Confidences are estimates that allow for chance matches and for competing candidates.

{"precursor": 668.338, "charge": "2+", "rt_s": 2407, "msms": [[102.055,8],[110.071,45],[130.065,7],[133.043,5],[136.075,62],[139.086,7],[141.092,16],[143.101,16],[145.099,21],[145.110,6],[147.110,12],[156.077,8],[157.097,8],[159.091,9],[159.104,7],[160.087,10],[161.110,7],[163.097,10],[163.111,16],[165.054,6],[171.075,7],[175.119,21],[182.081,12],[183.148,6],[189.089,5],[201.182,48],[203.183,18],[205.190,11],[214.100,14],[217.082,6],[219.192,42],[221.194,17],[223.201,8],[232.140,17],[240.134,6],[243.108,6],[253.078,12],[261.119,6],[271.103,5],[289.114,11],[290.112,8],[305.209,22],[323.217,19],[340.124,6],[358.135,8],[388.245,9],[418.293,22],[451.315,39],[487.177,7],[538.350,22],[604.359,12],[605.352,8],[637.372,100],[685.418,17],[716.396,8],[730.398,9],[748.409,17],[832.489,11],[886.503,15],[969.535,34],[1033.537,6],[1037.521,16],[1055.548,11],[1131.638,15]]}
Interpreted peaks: 182.081 y1 +Y, 418.293 b1 +(itraq8)-L, 604.359 b3 +GE, 748.409 b5 +GS, 730.398 b5-H2O, 1037.521 b8-H2O, 102.055 Imm-E, 136.075 Imm-Y
Potential peptides: {"(itraq8)-LGEGSYGSVY": "80%"}
Precursor neutral mass: 1334.661 Da

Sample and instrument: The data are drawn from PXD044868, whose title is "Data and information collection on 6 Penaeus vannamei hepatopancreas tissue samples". Taxonomy: Penaeus vannamei. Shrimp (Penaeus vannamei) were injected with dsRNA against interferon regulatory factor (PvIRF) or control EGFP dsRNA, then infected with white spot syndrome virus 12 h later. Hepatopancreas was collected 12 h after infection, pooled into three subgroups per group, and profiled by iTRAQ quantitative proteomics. The sample: material: hepatopancreas; treatment: white spot syndrome virus infection; time: 12 h post infection. The digestion used trypsin. Spectrometer: Q Exactive HF.